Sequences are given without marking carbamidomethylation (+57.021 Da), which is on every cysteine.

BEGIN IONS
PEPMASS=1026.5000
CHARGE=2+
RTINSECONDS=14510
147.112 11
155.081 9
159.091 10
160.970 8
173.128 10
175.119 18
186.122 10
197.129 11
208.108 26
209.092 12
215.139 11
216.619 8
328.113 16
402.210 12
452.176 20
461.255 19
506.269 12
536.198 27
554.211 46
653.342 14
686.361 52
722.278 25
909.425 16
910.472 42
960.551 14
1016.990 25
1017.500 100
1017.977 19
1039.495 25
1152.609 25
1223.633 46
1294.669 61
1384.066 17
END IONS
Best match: QPEDTWAALEGLSFSPFR with an M+1 precursor [90%]
Molecular formula: C94H135N23O29 | Theoretical neutral mass: 2049.9796 Da | Cleavages seen: 7 of 17 | Taxon: Homo sapiens | Neutral mass: 2050.985 Da (M+1 peak) | Order taken from the database: Q1-W6, L9-E10, G11-S13, S15-F17
Assignments: immonium W (159.091), y_1 (175.119), b_2-H2O (208.108), b_2-NH3 (209.092), y_3-NH3 (402.210), b_4-H2O (452.176), y_4 (506.269), b_5-NH3 (554.211), y_5 (653.342), y_8 (910.472), parent-H2O²⁺ (1016.990), parent-H2O²⁺ 13C (1017.500), y_10 (1152.609), y_11 (1223.633), y_12 (1294.669)

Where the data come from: The sample material stems from Homo sapiens. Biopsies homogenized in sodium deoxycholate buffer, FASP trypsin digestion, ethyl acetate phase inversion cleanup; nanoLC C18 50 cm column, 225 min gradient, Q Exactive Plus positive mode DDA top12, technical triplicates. Recorded for this sample: material: colon mucosa biopsy (sigmoid); clinical group: healthy control; method: nanoLC C18, Q Exactive Plus, positive DDA, label-free. Proteins were subjected to digestion with trypsin. The peptide ions were fragmented by HCD.